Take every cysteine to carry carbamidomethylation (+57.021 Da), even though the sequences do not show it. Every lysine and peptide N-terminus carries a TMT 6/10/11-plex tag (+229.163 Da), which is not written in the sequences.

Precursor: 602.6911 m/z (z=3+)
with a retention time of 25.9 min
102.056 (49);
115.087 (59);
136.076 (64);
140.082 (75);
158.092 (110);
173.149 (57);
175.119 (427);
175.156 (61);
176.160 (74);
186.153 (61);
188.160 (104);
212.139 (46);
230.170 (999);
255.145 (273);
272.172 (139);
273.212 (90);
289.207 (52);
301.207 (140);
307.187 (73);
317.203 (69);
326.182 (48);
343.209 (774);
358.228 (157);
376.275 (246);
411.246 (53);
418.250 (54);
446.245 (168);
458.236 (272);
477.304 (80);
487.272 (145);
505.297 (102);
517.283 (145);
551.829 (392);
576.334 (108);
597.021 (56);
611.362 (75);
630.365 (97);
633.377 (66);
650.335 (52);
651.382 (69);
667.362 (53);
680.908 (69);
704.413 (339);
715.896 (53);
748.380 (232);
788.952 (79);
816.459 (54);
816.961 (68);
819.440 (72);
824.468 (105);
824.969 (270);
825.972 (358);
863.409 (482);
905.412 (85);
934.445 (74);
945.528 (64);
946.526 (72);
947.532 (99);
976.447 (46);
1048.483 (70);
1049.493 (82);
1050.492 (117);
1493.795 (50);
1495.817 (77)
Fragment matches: 102.056 imm E, 230.170 cleaved tag, 289.207 a1, 317.203 b1, 376.275 y1, 418.250 a2, 446.245 b2, 517.283 b3, 551.829 b6++, 630.365 b4, 633.377 y3, 651.382 b8++, 680.908 y8++, 704.413 y4, 715.896 b9++, 819.440 y5
Possible sequences:
1. SEALKDAQEK	secure, 99%
PTMs: only the fixed ones; Molecular formula: C70[13C]12H139N16[15N]3O25; Monoisotopic mass: 1805.0503 Da; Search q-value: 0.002; Observed mass: 1805.051 Da; Peptide ends: one end was not made by the enzyme; Residues whose order the peaks leave open: none

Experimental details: In terms of species, the sample is from Mus musculus. Sample details: strain: C57BL/6 background; material: tibialis anterior muscle; health: mixed: healthy and Duchenne muscular dystrophy models; multiplexed genotypes: wild type, mdx, mdx52 (3 mice each); fraction: IEF fraction 63. Protease for the digest: trypsin. Recorded with HCD fragmentation (instrument: Q Exactive).